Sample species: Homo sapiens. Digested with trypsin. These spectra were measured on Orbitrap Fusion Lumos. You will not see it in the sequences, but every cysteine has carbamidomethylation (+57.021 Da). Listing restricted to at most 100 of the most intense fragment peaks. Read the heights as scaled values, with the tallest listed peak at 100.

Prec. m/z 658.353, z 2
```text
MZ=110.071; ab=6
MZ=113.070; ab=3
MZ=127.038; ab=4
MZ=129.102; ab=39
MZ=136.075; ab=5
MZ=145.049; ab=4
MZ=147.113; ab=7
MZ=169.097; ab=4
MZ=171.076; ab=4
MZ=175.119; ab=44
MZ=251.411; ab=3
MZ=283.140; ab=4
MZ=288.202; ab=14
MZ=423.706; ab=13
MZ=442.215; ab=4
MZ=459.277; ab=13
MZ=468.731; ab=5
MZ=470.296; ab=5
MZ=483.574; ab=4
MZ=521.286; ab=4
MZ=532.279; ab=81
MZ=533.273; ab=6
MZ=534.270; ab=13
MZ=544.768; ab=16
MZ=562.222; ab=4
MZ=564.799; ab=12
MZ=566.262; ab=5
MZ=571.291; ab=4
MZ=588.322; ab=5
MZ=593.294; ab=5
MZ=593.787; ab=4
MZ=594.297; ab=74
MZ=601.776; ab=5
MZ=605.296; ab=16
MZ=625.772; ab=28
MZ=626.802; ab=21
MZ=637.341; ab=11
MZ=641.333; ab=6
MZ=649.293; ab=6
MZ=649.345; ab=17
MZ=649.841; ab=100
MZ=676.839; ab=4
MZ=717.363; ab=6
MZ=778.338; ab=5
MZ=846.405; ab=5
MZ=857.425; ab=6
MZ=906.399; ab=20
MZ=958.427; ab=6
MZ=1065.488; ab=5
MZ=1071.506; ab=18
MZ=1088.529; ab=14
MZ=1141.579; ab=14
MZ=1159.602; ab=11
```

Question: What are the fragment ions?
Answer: 175.119 (y1 +R); 459.277 (y3 +QR); 588.322 (y4 +E); 717.363 (y5 +E); 846.405 (y6 +E); 423.706 (y6 2+); 1088.529 (y8 +LE); 544.768 (y8 2+); 594.297 (y9 2+ +V); 470.296 (b4); 857.425 (b7 +EEE); 1141.579 (b9 +QR); 571.291 (b9 2+); 958.427 (y7-NH3); 1071.506 (y8-NH3); 649.345 (parent-H2O 2+); 649.841 (parent-NH3 2+)

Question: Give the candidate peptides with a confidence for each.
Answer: KVLEEEEQRR (0.99)

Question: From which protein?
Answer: Caldesmon (CALD1, Q05682), residues 577 to 586.

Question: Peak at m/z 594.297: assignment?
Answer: The peak at m/z 594.297 is assigned to y9 2+, which represents the last 9 residues (VLEEEEQRR), charge 2+.

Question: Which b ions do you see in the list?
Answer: b4, b7 and b9.